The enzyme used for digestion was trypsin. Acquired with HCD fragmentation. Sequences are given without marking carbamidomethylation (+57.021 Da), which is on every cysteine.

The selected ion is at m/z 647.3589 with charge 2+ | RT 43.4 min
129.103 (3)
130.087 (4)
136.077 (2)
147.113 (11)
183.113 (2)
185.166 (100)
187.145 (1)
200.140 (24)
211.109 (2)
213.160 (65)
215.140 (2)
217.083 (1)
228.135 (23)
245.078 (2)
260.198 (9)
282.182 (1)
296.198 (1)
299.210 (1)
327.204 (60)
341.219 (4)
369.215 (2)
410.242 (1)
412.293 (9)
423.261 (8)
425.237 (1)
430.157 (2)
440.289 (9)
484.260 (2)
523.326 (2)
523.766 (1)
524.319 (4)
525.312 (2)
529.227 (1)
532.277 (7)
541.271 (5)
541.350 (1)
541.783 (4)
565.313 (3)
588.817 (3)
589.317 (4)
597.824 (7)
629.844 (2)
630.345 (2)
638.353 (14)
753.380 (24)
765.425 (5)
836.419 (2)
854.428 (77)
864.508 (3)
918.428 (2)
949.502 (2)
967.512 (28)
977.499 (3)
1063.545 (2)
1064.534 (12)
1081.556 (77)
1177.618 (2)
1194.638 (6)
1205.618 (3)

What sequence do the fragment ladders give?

The precursor has m/z 647.3589 and charge 2+, which gives a neutral mass of 1292.703 Da.

y series from the C-terminal end, starting value H2O + H+ (19.018):
y1 147.113: +128.095 = K
y2 260.198: +113.085 = L/I
y3 423.261: +163.063 = Y
y5 638.353: +215.092 = possibly N + T, or Q + S
y6 753.380: +115.027 = D
y7 854.428: +101.048 = T
y8 967.512: +113.084 = L/I
y9 1081.556: +114.044 = N
y10 1194.638: +113.082 = L/I
End of the y ladder to MH+: 99.07 = V

b ions: N-terminus first, starting mass one proton (1.007):
b2 213.160: +212.153 = possibly L/I + V
b3 327.204: +114.044 = N
b4 440.289: +113.085 = L/I

That gives VLNLTD<gap 215.092>YLK; these steps do not settle the rest. L = Leu or Ile.

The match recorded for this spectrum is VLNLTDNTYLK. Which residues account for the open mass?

NT accounts for the 215.092 gap (calc. 215.091).
Total: 1292.698 Da calculated, 1292.703 Da from the precursor.

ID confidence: 0.99
Fragment annotation: 129.103 = y1-H2O+, 130.087 = y1-NH3+, 136.077 = imm Y, 147.113 = y1+, 185.166 = a2+, 187.145 = int LT-CO, 200.140 = int LN-CO, 213.160 = b2+, 215.140 = int LT, 217.083 = int TD, 228.135 = int LN, 260.198 = y2+, 299.210 = a3+, 327.204 = b3+, 341.219 = int LNL, 412.293 = a4+, 423.261 = y3+, 440.289 = b4+, 484.260 = y8++, 523.326 = b5-H2O+, 532.277 = y9-H2O++, 588.817 = y10-H2O++, 597.824 = y10++, 638.353 = y5+, 753.380 = y6+, 836.419 = y7-H2O+, 854.428 = y7+, 949.502 = y8-H2O+, 967.512 = y8+, 1063.545 = y9-H2O+, 1064.534 = y9-NH3+, 1081.556 = y9+, 1177.618 = y10-NH3+, 1194.638 = y10+